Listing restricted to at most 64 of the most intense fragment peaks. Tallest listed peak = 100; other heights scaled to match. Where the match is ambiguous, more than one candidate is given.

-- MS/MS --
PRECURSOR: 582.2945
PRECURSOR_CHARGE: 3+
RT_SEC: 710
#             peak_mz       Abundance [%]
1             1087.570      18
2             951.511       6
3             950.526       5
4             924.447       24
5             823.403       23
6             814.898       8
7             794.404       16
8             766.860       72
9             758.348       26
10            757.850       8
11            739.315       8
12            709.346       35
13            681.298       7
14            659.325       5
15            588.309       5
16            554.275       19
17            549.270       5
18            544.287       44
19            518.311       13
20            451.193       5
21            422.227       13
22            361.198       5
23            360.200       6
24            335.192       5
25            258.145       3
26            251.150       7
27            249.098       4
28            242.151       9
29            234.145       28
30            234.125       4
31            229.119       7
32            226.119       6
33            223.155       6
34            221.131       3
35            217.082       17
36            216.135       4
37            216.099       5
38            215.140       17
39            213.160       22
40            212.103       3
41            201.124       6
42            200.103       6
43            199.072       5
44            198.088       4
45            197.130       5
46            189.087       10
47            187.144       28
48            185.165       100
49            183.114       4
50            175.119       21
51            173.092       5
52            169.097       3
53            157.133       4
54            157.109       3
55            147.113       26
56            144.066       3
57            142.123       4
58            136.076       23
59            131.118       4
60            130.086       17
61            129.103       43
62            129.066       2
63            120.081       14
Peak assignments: y1 = 147.113 | y2 = 234.145 | y3 = 335.192 | y4 = 422.227 | y7 = 794.404 | y9 = 1087.570 | y9^2 = 544.287 | y12^2 = 709.346 | y13^2 = 766.860 | y14^2 = 823.403 | y14^3 = 549.270 | b2 = 213.160 | y1-H2O = 129.103 | y1-NH3 = 130.086 | y2-H2O = 216.135 | y13-H2O^2 = 757.850 | y13-NH3^2 = 758.348 | a2 = 185.165 | internal-ST = 189.087 | internal-TN-H2O = 198.088 | internal-DT-H2O = 199.072 | internal-ID-CO = 201.124 | internal-TN = 216.099 | internal-DT = 217.082 | internal-PQ = 226.119 | internal-ID = 229.119 | imm. F = 120.081
Hits:
* VIDTNDHRPQFSTSK (high)
Modified residues: none
Monoisotopic mass: 1743.8540 Da
Matched intensity: 67%
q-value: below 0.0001
Source protein: FAT atypical cadherin 1 (Fat1, A0A1L1SQU7)
Neutral mass: 1743.862 Da
Residues the ladder does not order: T4-D6, H7-R8, P9-F11

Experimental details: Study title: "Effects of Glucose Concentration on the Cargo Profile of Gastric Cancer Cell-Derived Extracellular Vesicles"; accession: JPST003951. Species sampled: Mus musculus. The sample: strain: GAN-KP gastric cancer cells; material: extracellular vesicles from conditioned medium. The peptides result from digestion with trypsin. Mass spectrometer used: Q Exactive.